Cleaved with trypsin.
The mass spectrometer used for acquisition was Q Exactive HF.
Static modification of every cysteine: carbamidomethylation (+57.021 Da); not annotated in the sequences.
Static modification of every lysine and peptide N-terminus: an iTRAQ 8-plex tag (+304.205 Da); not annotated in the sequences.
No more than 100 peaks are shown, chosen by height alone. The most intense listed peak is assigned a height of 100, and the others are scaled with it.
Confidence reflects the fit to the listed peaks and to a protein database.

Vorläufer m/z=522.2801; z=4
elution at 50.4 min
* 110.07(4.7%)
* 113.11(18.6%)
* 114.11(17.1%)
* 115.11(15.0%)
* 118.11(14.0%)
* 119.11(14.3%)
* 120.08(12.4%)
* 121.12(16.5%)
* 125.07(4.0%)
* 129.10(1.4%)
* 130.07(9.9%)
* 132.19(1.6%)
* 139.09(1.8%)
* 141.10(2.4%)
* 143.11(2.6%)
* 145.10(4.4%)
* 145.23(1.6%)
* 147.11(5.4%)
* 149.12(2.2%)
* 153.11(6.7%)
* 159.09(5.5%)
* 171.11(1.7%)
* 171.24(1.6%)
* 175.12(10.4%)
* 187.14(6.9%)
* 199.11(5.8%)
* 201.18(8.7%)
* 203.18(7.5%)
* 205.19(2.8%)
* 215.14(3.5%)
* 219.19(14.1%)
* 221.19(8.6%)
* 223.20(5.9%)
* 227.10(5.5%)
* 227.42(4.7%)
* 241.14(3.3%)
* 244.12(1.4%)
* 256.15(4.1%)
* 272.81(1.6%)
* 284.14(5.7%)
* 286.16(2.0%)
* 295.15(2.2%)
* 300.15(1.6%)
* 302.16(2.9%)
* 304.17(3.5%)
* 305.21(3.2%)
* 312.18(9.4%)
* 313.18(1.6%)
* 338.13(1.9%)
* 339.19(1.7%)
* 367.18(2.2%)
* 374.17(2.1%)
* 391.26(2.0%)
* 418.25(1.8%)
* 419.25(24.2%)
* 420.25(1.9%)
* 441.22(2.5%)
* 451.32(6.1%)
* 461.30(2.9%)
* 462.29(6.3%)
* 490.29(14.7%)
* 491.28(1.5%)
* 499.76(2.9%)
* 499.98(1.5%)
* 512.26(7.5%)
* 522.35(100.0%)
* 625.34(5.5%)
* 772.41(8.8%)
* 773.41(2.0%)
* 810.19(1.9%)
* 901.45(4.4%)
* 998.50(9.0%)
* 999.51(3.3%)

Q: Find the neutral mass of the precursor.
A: That works out to 2085.091 Da: (m/z − 1.00728) × 4.

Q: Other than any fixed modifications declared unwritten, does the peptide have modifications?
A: No, nothing to report.

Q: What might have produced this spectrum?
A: NAPWTLTPEFLAEHR - confident, 99%

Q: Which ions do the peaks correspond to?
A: 175.12: y1, 312.18: y2, 441.22: y3, 512.26: y4, 625.34: y5, 313.18: y5^2, 772.41: y6, 901.45: y7, 998.50: y8, 499.76: y8^2, 419.25: b1, 490.29: b2, 295.15: y2-NH3, 304.17: y5-H2O^2, 391.26: a1, 462.29: a2, 171.11: TP-CO internal, 187.14: TL-CO internal, 199.11: TP internal, 215.14: TL internal, 227.10: PE internal, 256.15: PW-CO internal, 284.14: PW internal, 374.17: PEF internal, 110.07: imm(H), 159.09: imm(W), 113.11: reporter, 114.11: reporter, 115.11: reporter, 118.11: reporter, 119.11: reporter, 121.12: reporter, 773.41: y6 13C, 999.51: y8 13C